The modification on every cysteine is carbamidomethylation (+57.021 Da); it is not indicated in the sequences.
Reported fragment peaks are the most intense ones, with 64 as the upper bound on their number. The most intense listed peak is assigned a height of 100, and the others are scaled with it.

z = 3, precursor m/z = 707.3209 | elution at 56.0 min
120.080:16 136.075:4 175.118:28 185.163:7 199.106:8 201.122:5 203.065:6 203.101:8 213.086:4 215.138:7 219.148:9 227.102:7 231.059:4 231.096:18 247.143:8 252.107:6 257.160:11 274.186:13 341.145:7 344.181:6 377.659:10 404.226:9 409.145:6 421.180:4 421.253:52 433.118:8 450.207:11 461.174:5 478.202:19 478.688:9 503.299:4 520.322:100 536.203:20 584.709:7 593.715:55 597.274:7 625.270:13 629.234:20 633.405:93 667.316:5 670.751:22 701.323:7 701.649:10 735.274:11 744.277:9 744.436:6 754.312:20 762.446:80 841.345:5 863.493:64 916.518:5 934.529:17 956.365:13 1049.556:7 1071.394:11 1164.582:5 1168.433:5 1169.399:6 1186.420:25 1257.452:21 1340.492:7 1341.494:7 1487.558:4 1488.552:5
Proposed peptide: PENHFESDDDATEIVFVR - 0.99
PTMs: none
Chemical formula: C92H134N24O34
Theoretical neutral mass: 2118.9494 Da
Matched intensity: 96%
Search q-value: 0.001
Cleavage: one end was not made by the enzyme
Residues the ladder does not order: P1-E2
Peak identities:
y1	175.118
y2	274.186
y3	421.253
y4	520.322
y5	633.405
y6	762.446
y7	863.493
y8	934.529
y9	1049.556
y10	1164.582
b2	227.102
b3	341.145
b4	478.202
b5	625.270
b6	754.312
b6^2	377.659
b7	841.345
b8	956.365
b8^2	478.688
b9	1071.394
b9^2	536.203
b10	1186.420
b10^2	593.715
b11	1257.452
b11^2	629.234
b13	1487.558
b13^2	744.277
y2-NH3	257.160
y3-NH3	404.226
y4-NH3	503.299
y6-H2O	744.436
y8-H2O	916.518
b4-NH3	461.174
b10-NH3	1169.399
b10-H2O^2	584.709
b12-H2O	1340.492
b12-H2O^2	670.751
b13-H2O^2	735.274
a2	199.106
a4	450.207
a5	597.274
parent-H2O^3	701.323
parent-NH3^3	701.649
internal-SD	203.065
internal-TE-CO	203.101
internal-TE-H2O	213.086
internal-VF-CO	219.148
internal-DD	231.059
internal-TE	231.096
internal-VF	247.143
internal-NH	252.107
internal-TEI	344.181
internal-SDDD	433.118
immonium F	120.080
b12-H2O iso1	1341.494
b13 iso1	1488.552

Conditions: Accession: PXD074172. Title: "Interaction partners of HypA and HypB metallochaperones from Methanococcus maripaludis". Material from Methanococcus maripaludis was analysed. Sample conditions: material: Strep-Tactin affinity-purified protein complexes. Digestion of the proteins employed trypsin. Mass spectrometer: Orbitrap Fusion Lumos.